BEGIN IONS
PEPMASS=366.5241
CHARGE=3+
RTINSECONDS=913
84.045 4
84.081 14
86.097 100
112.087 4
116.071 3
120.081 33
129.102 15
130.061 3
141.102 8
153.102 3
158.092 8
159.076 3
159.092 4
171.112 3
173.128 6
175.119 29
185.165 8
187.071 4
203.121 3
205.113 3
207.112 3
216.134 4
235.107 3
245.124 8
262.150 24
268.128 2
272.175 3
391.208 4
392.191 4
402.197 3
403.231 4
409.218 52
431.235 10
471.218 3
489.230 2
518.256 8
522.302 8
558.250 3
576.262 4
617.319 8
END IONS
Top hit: SKGESSLFSR (98%)
PTMs: none | Formula: C46H76N14O17 | Theoretical neutral mass: 1096.5513 Da | Explained intensity: 79% | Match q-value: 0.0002 | Neutral mass: 1096.550 Da | Order not fixed by the main ion series: S1-K2, G3-E4
Peak assignments: y1 175.119; y2 262.150; y3 409.218; y3^2 205.113; y4 522.302; b2 216.134; b4 402.197; b5 489.230; b6 576.262; y1-17 158.092; y2-17 245.124; y3-18 391.208; y3-17 392.191; b5-18 471.218; b6-18 558.250; int(GE-28) 159.076; int(GE) 187.071; int(FS-28) 207.112; int(FS) 235.107; E-18 immonium 84.045; K-17 immonium 84.081; L/I immonium 86.097; R-17 immonium 112.087; F immonium 120.081

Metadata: Three runs acquired in data-dependent mode are present. Protease for the digest: trypsin. Fragmentation method: HCD.